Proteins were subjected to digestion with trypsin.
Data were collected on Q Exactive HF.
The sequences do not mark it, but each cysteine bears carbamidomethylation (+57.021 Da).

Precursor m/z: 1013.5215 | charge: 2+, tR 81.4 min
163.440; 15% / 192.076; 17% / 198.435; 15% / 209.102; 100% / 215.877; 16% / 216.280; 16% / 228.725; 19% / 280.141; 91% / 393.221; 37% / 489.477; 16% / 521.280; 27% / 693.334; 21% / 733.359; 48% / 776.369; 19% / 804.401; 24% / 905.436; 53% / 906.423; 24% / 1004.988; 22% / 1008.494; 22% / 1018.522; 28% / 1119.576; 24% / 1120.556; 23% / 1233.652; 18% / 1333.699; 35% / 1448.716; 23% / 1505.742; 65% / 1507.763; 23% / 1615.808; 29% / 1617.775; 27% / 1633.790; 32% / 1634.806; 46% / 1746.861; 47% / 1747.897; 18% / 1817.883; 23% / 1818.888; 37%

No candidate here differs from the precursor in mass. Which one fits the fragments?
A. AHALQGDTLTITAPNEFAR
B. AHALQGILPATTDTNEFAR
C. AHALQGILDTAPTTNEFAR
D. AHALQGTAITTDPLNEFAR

Option A: AHALQGDTLTITAPNEFAR. Tally of matched b and y ions: 15 for A, 7 for B, 7 for C and 7 for D.

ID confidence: 99%
What each peak is: {"733.359": "y6", "804.401": "y7", "905.436": "y8", "1018.522": "y9", "1119.576": "y10", "1333.699": "y12", "1448.716": "y13", "1505.742": "y14", "1746.861": "y16", "209.102": "b2", "280.141": "b3", "393.221": "b4", "521.280": "b5", "693.334": "b7", "1008.494": "b10", "1633.790": "b16", "776.369": "b8-18", "1615.808": "b16-18", "1004.988": "p-17^2+", "1634.806": "b16 M+1"}